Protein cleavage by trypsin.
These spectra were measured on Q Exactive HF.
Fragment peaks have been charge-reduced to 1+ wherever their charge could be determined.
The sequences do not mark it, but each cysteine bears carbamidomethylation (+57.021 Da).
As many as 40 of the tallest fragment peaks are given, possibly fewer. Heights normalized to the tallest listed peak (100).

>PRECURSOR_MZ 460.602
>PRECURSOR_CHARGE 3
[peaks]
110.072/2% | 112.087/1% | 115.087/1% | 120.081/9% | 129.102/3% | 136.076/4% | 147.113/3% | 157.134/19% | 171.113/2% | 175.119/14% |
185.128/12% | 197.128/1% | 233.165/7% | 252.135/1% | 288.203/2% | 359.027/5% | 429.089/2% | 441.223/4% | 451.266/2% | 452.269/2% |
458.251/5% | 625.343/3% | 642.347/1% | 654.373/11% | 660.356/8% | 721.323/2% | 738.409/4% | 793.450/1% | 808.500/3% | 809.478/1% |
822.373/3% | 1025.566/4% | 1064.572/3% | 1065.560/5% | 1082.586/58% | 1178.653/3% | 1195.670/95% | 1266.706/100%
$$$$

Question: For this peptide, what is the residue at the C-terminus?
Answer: Residue: arginine (R).

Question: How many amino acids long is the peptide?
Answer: Residue count: 12.

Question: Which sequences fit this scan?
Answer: IAIGSQRPVPWR 99%

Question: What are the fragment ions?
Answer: y11 1266.71, y10 1195.67, y9 1082.59, a2 157.13, y1 175.12, b2 185.13, y5 654.37, y9-NH3 1065.56, y3 458.25, y3-NH3 441.22, y8 1025.57, y9-H2O 1064.57, y11-NH3++ 625.34, y10-NH3 1178.65, int. IG 171.11, R-NH3 immonium 112.09, int. PV 197.13, y6-NH3 793.45

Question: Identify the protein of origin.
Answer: Plasma membrane channel protein (SMACR_00943, A0A8S8ZTD7), residues 555 to 566.

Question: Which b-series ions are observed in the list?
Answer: b2.